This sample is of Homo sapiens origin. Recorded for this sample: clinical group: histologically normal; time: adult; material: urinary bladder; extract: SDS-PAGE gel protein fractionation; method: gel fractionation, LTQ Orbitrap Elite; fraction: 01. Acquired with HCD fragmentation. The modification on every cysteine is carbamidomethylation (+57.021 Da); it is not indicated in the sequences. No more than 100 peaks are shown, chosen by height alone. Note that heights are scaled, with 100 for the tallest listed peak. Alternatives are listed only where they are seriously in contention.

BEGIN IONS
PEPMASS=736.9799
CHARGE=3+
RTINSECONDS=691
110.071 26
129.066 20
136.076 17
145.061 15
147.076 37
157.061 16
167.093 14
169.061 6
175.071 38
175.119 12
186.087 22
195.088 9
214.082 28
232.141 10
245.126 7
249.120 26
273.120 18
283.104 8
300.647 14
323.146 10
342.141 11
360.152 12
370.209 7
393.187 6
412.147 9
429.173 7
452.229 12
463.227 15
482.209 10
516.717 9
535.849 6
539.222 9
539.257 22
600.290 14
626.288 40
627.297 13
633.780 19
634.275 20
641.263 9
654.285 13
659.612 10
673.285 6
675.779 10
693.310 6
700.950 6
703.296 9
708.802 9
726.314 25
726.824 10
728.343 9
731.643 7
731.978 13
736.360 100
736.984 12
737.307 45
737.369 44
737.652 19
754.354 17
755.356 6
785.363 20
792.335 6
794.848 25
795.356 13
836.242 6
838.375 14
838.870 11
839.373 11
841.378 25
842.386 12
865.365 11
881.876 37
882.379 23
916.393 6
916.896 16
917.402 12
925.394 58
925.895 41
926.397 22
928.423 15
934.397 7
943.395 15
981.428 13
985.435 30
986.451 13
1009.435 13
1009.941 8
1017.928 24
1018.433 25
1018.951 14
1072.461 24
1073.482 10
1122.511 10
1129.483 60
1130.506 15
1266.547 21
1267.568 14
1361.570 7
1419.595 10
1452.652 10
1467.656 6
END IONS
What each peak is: 175.119 y1 | 232.141 y2 | 452.229 y4 | 539.257 y5 | 626.288 y6 | 754.354 y7 | 841.378 y8 | 928.423 y9 | 985.435 y10 | 1072.461 y11 | 1129.483 y12 | 1266.547 y13 | 633.780 y13^2 | 726.314 y15^2 | 794.848 y16^2 | 838.375 y17^2 | 881.876 y18^2 | 925.394 y19^2 | 175.071 b2 | 360.152 b4 | 943.395 b10 | 641.263 b14^2 | 792.335 b17^2 | 1017.928 b22^2 | 916.393 y19-18^2 | 916.896 y19-17^2 | 1009.435 y21-17^2 | 157.061 b2-18 | 214.082 b3-18 | 342.141 b4-18 | 429.173 b5-18 | 675.779 b15-18^2 | 147.076 a2 | 736.984 parent^3 | 145.061 internal-SG | 167.093 internal-HG-28 | 186.087 internal-GQ | 195.088 internal-HG | 273.120 internal-SGQ | 323.146 internal-HGQ | 110.071 imm. H | 136.076 imm. Y | 755.356 y7+i | 795.356 y16^2+i | 838.870 y17^2+i | 839.373 y17^2+2i | 842.386 y8+i | 882.379 y18^2+i | 917.402 y19-17^2+i | 925.895 y19^2+i | 926.397 y19^2+2i | 1009.941 y21-17^2+i | 1018.433 b22^2+i
First choice: SSGQSSSHGQHGSGSSQSSGYGR (99%)
PTMs: none
Chemical formula: C84H129N33O38
Bond coverage: 18 of 22
Species: Homo sapiens
Residues whose order the peaks leave open: G3-Q4, G9-Q10, G20-Y21